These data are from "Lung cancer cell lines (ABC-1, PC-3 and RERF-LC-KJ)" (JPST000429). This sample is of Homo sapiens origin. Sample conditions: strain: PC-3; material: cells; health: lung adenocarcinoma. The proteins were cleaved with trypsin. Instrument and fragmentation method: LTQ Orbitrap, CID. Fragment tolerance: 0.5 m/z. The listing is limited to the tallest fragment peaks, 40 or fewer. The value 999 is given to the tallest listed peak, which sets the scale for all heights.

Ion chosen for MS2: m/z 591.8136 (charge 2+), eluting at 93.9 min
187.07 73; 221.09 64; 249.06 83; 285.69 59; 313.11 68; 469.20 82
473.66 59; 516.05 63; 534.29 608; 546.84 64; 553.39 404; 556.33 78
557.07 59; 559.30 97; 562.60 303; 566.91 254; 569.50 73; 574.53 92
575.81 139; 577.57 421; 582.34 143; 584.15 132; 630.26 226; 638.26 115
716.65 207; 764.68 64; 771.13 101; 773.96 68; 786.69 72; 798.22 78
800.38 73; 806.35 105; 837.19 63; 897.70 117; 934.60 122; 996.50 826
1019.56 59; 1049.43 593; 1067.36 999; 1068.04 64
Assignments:
187.07  y(2)
553.39  y(6)
934.60  y(9)
249.06  b(2)
630.26  b(5)
798.22  b(7)
996.50  b(9)
1067.36  b(10)
1049.43  b(10)-H2O
221.09  a(2)
Plausible peptides:
* TFFSFPAVVAP | very high, 99%
Modifications: none
Chemical formula: C60H83N11O14
Theoretical neutral mass: 1181.6121 Da
Mass error: +0.5 ppm
From protein: Glycine--tRNA ligase (GARS1, P41250)
Location: 603-613
Peptide ends: one end was not made by the enzyme
Order taken from the database: T1-F2, F3-F5, P6-A7